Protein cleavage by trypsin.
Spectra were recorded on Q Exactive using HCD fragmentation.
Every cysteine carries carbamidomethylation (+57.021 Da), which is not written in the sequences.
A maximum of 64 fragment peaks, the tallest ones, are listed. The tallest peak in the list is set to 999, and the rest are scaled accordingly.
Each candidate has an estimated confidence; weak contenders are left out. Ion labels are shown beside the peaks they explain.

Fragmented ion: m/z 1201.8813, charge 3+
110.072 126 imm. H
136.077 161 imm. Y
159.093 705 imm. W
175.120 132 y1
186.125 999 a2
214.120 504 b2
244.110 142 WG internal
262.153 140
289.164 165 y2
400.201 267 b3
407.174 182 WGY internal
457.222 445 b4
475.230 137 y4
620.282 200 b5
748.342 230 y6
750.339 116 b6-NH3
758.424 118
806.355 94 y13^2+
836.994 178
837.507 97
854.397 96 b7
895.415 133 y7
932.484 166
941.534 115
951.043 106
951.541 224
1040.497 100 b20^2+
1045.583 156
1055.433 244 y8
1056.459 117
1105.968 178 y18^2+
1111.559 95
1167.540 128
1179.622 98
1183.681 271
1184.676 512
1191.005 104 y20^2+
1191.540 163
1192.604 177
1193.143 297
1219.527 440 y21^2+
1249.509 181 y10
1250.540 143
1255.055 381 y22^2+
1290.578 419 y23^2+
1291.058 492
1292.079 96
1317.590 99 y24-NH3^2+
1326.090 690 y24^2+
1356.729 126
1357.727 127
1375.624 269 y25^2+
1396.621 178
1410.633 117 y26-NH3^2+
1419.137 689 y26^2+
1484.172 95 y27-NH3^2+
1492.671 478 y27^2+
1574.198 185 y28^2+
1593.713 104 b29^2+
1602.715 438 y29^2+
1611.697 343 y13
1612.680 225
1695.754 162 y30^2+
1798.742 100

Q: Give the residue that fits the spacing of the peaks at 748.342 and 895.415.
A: Gap 147.073: phenylalanine (F), residue mass 147.068.

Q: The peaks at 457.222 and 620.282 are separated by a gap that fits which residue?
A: Observed 163.060, residue mass 163.063, matched to tyrosine (Y).

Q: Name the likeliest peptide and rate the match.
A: NVWGYFSVAAAGGLHEFADSQFGHCFSWGENR, almost certain

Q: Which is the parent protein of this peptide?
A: Acetyl-CoA carboxylase 1 (ACACA, Q13085), residues 536 to 567.

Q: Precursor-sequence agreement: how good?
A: The error is +10.3 ppm relative to the theoretical m/z of 1201.8690.

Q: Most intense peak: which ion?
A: m/z 186.125 is labelled a2, which refers to the first 2 residues (NV), charge 1+, minus CO.

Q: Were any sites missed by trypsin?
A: No missed sites.